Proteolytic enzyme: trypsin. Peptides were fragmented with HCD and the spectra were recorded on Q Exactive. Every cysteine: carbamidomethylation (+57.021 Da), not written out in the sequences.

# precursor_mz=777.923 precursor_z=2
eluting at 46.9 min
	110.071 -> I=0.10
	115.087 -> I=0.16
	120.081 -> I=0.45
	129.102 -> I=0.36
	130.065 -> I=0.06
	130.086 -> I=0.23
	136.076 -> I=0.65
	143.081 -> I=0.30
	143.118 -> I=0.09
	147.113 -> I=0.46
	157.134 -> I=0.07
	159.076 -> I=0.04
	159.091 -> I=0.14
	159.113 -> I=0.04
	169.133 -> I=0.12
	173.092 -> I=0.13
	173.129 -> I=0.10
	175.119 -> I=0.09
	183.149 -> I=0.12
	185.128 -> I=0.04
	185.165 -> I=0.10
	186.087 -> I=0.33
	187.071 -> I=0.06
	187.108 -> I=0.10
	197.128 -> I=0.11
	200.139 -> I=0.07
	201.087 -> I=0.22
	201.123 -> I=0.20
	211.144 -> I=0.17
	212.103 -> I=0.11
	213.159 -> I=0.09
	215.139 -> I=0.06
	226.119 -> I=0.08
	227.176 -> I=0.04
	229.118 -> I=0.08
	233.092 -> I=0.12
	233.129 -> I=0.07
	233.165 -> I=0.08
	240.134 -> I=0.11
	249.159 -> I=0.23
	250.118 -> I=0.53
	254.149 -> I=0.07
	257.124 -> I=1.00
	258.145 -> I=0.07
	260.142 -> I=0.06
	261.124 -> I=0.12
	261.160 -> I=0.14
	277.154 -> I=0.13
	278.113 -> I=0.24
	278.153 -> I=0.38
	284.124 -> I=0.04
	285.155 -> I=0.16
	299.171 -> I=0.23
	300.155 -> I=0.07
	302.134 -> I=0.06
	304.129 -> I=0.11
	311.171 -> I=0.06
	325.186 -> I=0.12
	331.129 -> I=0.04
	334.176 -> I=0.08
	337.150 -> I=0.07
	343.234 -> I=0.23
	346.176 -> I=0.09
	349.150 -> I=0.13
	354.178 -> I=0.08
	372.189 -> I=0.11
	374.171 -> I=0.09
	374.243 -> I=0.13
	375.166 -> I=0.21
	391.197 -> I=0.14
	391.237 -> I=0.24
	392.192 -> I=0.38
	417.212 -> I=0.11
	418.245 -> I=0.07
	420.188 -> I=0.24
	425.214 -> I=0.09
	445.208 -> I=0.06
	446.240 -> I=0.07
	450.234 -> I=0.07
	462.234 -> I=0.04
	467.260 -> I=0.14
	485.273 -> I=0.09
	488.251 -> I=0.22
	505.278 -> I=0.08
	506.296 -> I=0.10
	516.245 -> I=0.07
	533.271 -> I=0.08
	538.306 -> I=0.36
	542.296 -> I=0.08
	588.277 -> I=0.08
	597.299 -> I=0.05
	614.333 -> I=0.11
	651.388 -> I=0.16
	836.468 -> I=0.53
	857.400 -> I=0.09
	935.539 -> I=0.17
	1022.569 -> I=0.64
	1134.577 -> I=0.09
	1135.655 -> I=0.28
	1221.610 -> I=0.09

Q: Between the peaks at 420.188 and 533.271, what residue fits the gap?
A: The two peaks differ by 113.083; this matches leucine or isoleucine (L/I), residue mass 113.084.

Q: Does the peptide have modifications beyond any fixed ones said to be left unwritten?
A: Modifications to report: none.

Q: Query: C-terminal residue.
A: Lysine, i.e. K.

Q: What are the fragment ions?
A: y1 (147.113), y2 (278.153), y3 (391.237), y4 (538.306), y5 (651.388), y7 (836.468), y8 (935.539), y9 (1022.569), y10 (1135.655), b2 (143.081), b3 (257.124), b4 (420.188), b5 (533.271), y1-18 (129.102), y1-17 (130.086), y2-18 (260.142), y2-17 (261.124), b5-17 (516.245), a2 (115.087), a4 (392.192), a5 (505.278), internal SV-28 (159.113), internal LS-28 (173.129), internal AN (186.087), internal SV (187.108), internal LS (201.123), internal LF-28 (233.165), internal YL-28 (249.159), internal NY-28 (250.118), internal LF (261.160), internal YL (277.154), internal NY (278.113), internal VGQ (285.155), internal GQL (299.171), internal ANY (349.150), internal SVGQ (372.189), internal LFL (374.243), internal NYL (391.197), internal GQLF (446.240), internal ANYL (462.234), imm. F (120.081), imm. Y (136.076)

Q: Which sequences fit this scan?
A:
* AANYLSVGQLFLMK	very high

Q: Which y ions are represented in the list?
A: y1, y2, y3, y4, y5, y7, y8, y9 and y10.